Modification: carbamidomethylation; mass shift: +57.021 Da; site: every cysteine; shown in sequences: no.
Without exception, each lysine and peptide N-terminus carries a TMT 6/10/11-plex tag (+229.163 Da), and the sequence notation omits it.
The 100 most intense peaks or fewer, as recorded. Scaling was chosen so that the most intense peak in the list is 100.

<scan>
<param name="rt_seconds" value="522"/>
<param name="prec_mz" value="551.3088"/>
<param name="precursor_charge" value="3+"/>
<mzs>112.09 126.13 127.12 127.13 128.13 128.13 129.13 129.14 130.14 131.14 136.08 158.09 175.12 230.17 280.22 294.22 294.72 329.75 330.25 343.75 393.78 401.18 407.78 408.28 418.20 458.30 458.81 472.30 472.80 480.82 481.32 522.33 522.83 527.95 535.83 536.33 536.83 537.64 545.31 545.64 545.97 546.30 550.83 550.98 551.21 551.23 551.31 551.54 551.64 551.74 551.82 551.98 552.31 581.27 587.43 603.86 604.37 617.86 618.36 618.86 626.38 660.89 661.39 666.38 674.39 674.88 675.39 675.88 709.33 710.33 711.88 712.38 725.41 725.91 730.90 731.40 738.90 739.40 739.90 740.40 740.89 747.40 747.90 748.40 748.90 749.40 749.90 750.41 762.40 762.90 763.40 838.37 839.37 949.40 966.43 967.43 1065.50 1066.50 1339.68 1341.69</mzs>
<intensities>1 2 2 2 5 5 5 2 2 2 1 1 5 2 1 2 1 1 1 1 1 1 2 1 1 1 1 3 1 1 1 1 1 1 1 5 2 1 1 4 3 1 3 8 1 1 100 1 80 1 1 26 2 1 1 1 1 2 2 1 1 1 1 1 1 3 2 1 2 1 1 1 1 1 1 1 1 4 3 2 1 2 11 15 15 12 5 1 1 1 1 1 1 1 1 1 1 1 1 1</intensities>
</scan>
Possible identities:
1. KVQEQYNER	almost certain
Modifications: only the fixed ones
Elemental formula: C66[13C]8H120N18[15N]2O22
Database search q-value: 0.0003
Source protein: homogentisate 1,2-dioxygenase (CTHT_0044520, G0S946)
Position in protein: 441-449
Taxon: Chaetomium thermophilum
Order not shown by the fragments: none
Fragment annotation:
175.12 → y1
418.20 → y3
581.27 → y4
709.33 → y5
838.37 → y6
966.43 → y7
1065.50 → y8
587.43 → b1
294.22 → b1 2+
343.75 → b2 2+
407.78 → b3 2+
472.30 → b4 2+
536.33 → b5 2+
617.86 → b6 2+
674.88 → b7 2+
739.40 → b8 2+
158.09 → y1-NH3
401.18 → y3-NH3
949.40 → y7-NH3
666.38 → b7-NH3 2+
730.90 → b8-NH3 2+
545.31 → p-H2O 3+
545.64 → p-NH3 3+
551.31 → p 3+
112.09 → immonium R-NH3
136.08 → immonium Y
230.17 → tag ion
126.13 → reporter ion
127.12 → reporter ion
127.13 → reporter ion
128.13 → reporter ion
128.13 → reporter ion
129.13 → reporter ion
129.14 → reporter ion
130.14 → reporter ion
131.14 → reporter ion
294.72 → b1 2+ M+1
408.28 → b3 2+ M+1
472.80 → b4 2+ M+1
536.83 → b5 2+ M+1
545.97 → p-NH3 3+ M+1
546.30 → p-NH3 3+ M+2
551.64 → p 3+ M+1
551.98 → p 3+ M+2
552.31 → p 3+ M+3
618.36 → b6 2+ M+1
618.86 → b6 2+ M+2
675.39 → b7 2+ M+1
675.88 → b7 2+ M+2
710.33 → y5 M+1
731.40 → b8-NH3 2+ M+1
739.90 → b8 2+ M+1
839.37 → y6 M+1
967.43 → y7 M+1
1066.50 → y8 M+1

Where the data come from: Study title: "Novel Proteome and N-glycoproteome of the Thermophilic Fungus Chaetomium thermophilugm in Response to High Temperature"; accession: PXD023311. The sample material stems from Thermochaetoides thermophila. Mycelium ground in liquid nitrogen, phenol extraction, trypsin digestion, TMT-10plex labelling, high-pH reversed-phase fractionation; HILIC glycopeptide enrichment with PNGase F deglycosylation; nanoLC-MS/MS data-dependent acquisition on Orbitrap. Sample conditions: strain: CGMCC 3.17990; material: mycelium; medium: CCM medium; time: 3 days growth; temperature: 30, 50 and 55 °C mixed in one TMT set; fraction: 17. Digest: trypsin. The spectra come from Q Exactive Plus, and fragmentation was by HCD.